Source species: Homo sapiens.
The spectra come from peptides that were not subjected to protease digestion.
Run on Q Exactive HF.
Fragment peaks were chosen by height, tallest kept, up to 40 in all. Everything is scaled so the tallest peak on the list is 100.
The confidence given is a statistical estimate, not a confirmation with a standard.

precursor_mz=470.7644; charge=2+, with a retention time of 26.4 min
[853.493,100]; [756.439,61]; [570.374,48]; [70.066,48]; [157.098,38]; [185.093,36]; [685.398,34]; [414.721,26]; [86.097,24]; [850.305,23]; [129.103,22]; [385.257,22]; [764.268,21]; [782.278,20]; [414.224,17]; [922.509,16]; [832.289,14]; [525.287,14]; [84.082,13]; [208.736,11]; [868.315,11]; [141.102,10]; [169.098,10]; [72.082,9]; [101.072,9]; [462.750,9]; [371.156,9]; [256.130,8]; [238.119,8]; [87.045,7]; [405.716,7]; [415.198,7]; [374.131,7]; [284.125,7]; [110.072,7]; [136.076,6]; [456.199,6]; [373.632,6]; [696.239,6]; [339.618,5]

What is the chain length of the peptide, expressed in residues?
Length: 9 residues.

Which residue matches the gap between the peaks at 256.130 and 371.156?
gap=115.026; residue=aspartate (D); residue mass=115.027

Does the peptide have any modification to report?
No, nothing to report.

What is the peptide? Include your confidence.
SPADGKPRL
Certainty: near certain
Not ruled out: none

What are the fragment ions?
385.257 [y3+] | 570.374 [y5+] | 685.398 [y6+] | 756.439 [y7+] | 853.493 [y8+] | 185.093 [b2+] | 256.130 [b3+] | 371.156 [b4+] | 238.119 [b3-H2O+] | 157.098 [a2+] | 141.102 [internal PA-CO] | 169.098 [internal PA] | 284.125 [internal PAD] | 70.066 [immonium P] | 84.082 [immonium K-NH3] | 86.097 [immonium L/I]

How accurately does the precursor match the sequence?
The calculated value is m/z 470.7642, and the resulting error is +0.5 ppm.